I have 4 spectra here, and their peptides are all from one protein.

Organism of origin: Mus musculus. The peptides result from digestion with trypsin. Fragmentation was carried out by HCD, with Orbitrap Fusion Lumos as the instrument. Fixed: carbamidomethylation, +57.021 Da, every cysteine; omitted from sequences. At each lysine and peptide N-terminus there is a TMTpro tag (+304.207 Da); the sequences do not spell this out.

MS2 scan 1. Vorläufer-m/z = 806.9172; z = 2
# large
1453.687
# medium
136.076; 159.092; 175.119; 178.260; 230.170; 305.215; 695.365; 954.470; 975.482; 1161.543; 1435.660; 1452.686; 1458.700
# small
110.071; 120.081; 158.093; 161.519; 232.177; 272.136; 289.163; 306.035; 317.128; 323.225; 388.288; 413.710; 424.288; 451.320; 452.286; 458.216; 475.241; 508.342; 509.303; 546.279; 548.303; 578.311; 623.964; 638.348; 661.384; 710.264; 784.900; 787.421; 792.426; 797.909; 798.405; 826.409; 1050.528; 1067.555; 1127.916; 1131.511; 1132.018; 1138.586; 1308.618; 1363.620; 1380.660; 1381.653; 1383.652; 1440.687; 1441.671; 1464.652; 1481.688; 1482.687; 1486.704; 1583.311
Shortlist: {"FGEGMQLAWNR": "99%"}
Ion assignments: 975.482 y8; 954.470 b6; 1161.543 y10; 175.119 y1; 305.215 cleaved tag; 159.092 Imm-W; 695.365 b4; 452.286 b1; 1138.586 b8; 826.409 b5; 1067.555 b7; 546.279 y4; 424.288 a1; 272.136 y2-NH3; 798.405 prec-NH3^2; 158.093 y1-NH3; 638.348 b3; 458.216 y3-NH3; 475.241 y3; 509.303 b2; 797.909 prec-H2O^2; 120.081 Imm-F; 1050.528 b7-NH3; 787.421 y6; 317.128 int GMQ; 289.163 y2

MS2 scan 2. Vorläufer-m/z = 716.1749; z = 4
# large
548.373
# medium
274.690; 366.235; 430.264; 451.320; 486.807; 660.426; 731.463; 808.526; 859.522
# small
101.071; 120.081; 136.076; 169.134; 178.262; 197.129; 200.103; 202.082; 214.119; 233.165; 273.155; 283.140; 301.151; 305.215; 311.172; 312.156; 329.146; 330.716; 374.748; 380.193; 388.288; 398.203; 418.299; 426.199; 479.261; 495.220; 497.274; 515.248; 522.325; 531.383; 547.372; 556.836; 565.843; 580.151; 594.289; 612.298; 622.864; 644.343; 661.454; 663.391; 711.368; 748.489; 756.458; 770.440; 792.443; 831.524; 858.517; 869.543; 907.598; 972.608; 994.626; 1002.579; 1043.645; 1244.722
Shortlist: {"LLEAQLASGGVVDPVNSVFLPK": "99%"}
Ion assignments: 548.373 y2; 859.522 b5; 660.426 b3; 808.526 y4; 274.690 y2^2; 731.463 b4; 451.320 y1; 531.383 b2; 972.608 b6; 200.103 int AQ; 311.172 int PVN; 661.454 y3; 418.299 b1; 1043.645 b7; 398.203 int PVNS; 301.151 int VNS; 120.081 Imm-F; 197.129 int PV; 202.082 int NS; 169.134 int PV-CO; 831.524 a5; 283.140 int VNS-H2O; 305.215 cleaved tag; 312.156 int VDP; 1244.722 b10; 101.071 Imm-Q; 426.199 int DPVN; 329.146 int EAQ; 907.598 y5; 497.274 int PVNSV; 214.119 int VN; 644.343 int PVNSVF; 994.626 y6

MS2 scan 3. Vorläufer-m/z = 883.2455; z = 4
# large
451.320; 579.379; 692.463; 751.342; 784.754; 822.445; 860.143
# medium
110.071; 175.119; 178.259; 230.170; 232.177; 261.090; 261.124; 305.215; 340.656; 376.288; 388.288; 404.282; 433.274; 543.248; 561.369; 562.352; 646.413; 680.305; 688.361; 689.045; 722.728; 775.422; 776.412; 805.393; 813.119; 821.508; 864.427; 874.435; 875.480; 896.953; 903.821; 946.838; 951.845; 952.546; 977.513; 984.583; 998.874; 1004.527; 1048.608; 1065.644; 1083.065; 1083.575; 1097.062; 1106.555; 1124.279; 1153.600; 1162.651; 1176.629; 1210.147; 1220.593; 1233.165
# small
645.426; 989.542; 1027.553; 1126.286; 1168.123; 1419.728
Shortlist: {"VIETNRENDKQETWLLMELQK": "99%"}
Ion assignments: 451.320 y1; 822.445 b15^3; 579.379 y2; 784.754 b14^3; 860.143 b16^3; 692.463 y3; 952.546 y5; 821.508 y4; 562.352 y2-NH3; 946.838 b18^3; 688.361 b9^2; 305.215 cleaved tag; 1048.608 y6-NH3; 1233.165 b15^2; 1083.575 b13^2; 722.728 b13^3; 404.282 b1; 1176.629 b14^2; 903.821 b17^3; 646.413 b3; 376.288 a1; 689.045 b12^3; 561.369 y2-H2O; 261.090 int ME; 1168.123 b14-NH3^2

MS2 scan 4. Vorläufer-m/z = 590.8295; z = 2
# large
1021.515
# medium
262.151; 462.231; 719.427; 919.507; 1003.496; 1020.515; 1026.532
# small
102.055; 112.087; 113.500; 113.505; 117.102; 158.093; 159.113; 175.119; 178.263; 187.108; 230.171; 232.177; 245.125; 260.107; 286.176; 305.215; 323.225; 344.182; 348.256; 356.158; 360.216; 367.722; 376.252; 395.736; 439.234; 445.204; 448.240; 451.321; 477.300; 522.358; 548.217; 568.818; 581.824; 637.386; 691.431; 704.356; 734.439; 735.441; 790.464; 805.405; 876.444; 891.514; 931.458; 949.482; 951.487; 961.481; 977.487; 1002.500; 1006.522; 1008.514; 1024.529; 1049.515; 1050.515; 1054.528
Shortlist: {"ATLEAESR": "99%"}
Ion assignments: 262.151 y2; 719.427 b4; 462.231 y4; 919.507 b6; 175.119 y1; 790.464 b5; 376.252 b1; 245.125 y2-NH3; 477.300 b2; 581.824 prec-H2O^2; 805.405 y7; 158.093 y1-NH3; 305.215 cleaved tag; 891.514 a6; 102.055 Imm-E; 348.256 a1; 112.087 Imm-R-NH3; 691.431 a4; 704.356 y6; 445.204 y4-NH3; 344.182 int TLE

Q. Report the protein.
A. Desmoplakin (Dsp, E9Q557).